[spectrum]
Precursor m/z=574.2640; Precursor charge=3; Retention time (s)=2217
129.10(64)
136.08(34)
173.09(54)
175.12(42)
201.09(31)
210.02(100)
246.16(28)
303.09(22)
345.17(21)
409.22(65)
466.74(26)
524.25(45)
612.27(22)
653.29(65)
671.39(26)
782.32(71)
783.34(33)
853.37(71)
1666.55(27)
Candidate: AEKPADQQAEEDYAR, 0.99
Chemical formula: C71H109N21O29
Precursor error: +0.1 ppm
Backbone bonds with an ion: 6 of 14
Source protein: Choline binding protein A (cbpA, A0A0H2US50)
Protein's organism: Streptococcus pneumoniae
Annotation: 175.12 (y1), 246.16 (y2), 524.25 (y4), 653.29 (y5), 853.37 (y7), 201.09 (b2), 173.09 (a2), 136.08 (immonium Y)

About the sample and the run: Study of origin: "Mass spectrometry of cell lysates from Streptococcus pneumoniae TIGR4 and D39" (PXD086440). The study's record names Streptococcus pneumoniae TIGR4 and Streptococcus pneumoniae D39. Proteins were digested with trypsin. The data come from Q Exactive HF.